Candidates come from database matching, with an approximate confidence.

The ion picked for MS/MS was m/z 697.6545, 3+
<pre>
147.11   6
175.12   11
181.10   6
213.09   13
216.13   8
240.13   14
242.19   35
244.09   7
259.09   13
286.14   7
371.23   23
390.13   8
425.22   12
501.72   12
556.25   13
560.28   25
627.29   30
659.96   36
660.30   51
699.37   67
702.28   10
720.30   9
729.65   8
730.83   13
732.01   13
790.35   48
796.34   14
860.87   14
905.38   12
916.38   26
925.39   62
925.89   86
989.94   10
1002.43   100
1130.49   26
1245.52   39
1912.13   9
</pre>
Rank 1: IKEEMSKDQPDYAMYSR
Conf.: almost certain
Modified residues: none; Explained intensity: 78%; Source protein: Dedicator of cytokinesis protein 2 (DOCK2, Q92608); Position in protein: 198-214; Protein's organism: Homo sapiens
Matched peaks:
- 175.12: y1
- 425.22: y3
- 556.25: y4
- 627.29: y5
- 790.35: y6
- 905.38: y7
- 1002.43: y8
- 501.72: y8++
- 1130.49: y9
- 1245.52: y10
- 730.83: y12++
- 796.34: y13++
- 860.87: y14++
- 925.39: y15++
- 659.96: y16+++
- 242.19: b2
- 371.23: b3
- 916.38: y15-H2O++
- 213.09: internal PD
- 216.13: internal SK
- 244.09: internal DQ
- 259.09: internal EE
- 660.30: y16+++ iso1
- 925.89: y15++ iso1

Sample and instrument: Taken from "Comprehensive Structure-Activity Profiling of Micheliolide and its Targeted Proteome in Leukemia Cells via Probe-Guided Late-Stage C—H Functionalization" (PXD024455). Species sampled: Homo sapiens. The sample: strain: M9-ENL1; material: cell lysate; extract: neutravidin pull-down with biotinylated micheliolide probe. Protein digestion was performed with trypsin. Instrument: Q Exactive Plus (fragmentation by HCD).